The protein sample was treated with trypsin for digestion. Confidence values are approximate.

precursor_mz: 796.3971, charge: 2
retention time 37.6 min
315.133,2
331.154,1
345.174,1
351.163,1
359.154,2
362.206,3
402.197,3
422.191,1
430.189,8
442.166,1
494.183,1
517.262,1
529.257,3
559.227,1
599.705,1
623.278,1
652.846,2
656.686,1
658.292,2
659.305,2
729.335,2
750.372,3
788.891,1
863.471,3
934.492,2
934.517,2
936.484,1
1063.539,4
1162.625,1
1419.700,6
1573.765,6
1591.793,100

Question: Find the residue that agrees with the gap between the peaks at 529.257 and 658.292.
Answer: Here the gap is 129.035, a match for glutamate (E) with its residue mass of 129.043.

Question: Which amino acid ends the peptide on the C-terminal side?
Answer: Lysine, written K.

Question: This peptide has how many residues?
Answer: A total of 15 residues.

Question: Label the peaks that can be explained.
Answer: 362.206 = y3; 750.372 = y6; 863.471 = y7; 934.492 = y8; 1063.539 = y9; 652.846 = y12²⁺; 1419.700 = y13; 359.154 = b4; 430.189 = b5; 529.257 = b6; 658.292 = b7; 729.335 = b8; 659.305 = b13²⁺; 345.174 = y3-NH3; 402.197 = a5; 1591.793 = p

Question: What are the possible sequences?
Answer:
1. ATDAAVEAIKEMSQK - 99%

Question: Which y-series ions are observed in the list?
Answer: y3, y6, y7, y8, y9, y12 and y13.

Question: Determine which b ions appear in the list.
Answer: b4, b5, b6, b7, b8 and b13.

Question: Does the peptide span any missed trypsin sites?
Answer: 1 altogether: after K10.

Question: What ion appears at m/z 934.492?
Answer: It is y8 at m/z 934.492: the last 8 residues (AIKEMSQK), charge 1+.